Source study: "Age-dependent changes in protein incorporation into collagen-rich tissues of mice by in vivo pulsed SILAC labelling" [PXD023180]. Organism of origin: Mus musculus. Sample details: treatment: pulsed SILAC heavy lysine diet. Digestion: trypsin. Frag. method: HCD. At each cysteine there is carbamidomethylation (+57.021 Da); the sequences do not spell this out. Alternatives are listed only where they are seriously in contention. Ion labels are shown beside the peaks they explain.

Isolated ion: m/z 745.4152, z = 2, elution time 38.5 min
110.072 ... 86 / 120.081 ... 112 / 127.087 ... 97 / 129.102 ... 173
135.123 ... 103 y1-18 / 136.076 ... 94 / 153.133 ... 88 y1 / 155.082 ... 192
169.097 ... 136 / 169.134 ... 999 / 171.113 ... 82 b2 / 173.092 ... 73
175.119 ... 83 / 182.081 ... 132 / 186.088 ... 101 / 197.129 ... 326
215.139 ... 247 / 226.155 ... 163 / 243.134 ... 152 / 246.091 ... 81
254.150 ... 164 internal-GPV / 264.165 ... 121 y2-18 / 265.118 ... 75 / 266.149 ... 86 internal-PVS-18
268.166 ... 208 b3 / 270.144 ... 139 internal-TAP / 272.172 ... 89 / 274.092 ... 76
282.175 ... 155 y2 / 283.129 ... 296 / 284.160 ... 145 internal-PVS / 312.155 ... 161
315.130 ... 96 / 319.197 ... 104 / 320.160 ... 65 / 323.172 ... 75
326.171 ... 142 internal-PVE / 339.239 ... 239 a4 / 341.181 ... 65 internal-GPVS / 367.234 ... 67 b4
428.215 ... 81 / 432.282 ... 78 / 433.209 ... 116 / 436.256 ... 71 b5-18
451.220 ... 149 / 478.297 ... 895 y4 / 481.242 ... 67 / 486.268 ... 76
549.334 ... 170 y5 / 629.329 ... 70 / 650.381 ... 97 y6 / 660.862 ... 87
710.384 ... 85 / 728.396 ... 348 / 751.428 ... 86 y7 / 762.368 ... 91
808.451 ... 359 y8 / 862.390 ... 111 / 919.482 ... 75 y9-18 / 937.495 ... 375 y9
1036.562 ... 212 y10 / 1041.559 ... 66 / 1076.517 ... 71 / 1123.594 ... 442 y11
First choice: LGPVSVEGTTAPVEK(+6) (0.99)
Error: +1.8 ppm | Cleavages seen: 12 of 14